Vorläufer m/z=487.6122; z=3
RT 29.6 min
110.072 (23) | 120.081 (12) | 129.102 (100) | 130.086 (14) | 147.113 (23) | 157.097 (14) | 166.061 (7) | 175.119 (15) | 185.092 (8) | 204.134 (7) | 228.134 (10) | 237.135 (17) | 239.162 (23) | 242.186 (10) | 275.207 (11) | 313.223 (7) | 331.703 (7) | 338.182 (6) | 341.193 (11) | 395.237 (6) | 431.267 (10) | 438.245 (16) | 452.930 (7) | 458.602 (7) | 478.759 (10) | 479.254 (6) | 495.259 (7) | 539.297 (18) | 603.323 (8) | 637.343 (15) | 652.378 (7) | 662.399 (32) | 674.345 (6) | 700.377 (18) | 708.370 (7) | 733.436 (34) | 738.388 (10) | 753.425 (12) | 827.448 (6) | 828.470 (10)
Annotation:
m/z 110.072: H immonium
m/z 129.102: y1-H2O+
m/z 130.086: y1-NH3+
m/z 147.113: y1+
m/z 157.097: a2+
m/z 185.092: b2+
m/z 204.134: y2+
m/z 228.134: a3+
m/z 341.193: y3+
m/z 438.245: y4+
m/z 458.602: y13+++
m/z 539.297: y5+
m/z 652.378: y6+
m/z 753.425: y7+
Top candidate: SPAKPVQTITPHGK - almost certain
Modified residues: none
Elemental formula: C65H109N19O19
Calculated mass: 1459.8147 Da
Share of listed intensity explained: 47%
Cleavages seen: 9 of 13
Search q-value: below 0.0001
Observed mass: 1459.815 Da

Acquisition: Organisms in this study: Homo sapiens and Mus musculus. Enzymatic digestion was performed using trypsin. Instrument = Q Exactive.